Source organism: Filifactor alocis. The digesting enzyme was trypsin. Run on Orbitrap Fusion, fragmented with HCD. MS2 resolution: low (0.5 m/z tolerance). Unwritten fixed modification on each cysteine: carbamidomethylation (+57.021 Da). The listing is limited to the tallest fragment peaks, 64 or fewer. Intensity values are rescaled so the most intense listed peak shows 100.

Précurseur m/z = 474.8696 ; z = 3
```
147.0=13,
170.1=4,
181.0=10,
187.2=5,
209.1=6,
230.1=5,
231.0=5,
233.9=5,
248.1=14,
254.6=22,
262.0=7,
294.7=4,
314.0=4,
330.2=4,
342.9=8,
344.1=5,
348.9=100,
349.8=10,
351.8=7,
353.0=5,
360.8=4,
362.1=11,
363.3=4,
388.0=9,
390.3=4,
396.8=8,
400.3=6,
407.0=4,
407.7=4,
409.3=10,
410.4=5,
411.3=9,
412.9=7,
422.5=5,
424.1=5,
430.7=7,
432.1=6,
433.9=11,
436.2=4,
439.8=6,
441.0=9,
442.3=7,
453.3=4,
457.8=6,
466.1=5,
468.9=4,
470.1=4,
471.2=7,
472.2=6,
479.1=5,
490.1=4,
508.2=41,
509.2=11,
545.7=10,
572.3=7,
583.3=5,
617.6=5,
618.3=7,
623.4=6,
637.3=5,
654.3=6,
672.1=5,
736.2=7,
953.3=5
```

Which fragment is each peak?
147.0 y1, 230.1 y2-H2O, 248.1 y2, 254.6 y4++, 262.0 b2, 388.0 y10+++, 411.3 y3, 470.1 b4, 508.2 y4, 509.2 y4 isotope, 545.7 y9++, 623.4 y5, 953.3 y8

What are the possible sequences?
#1 NM[Oxidation]AHTNDDPYTK 0.99

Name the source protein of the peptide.
Poly(3-hydroxyalkanoate) polymerase subunit PhaE (phaE, D6GU10), residues 26 to 37.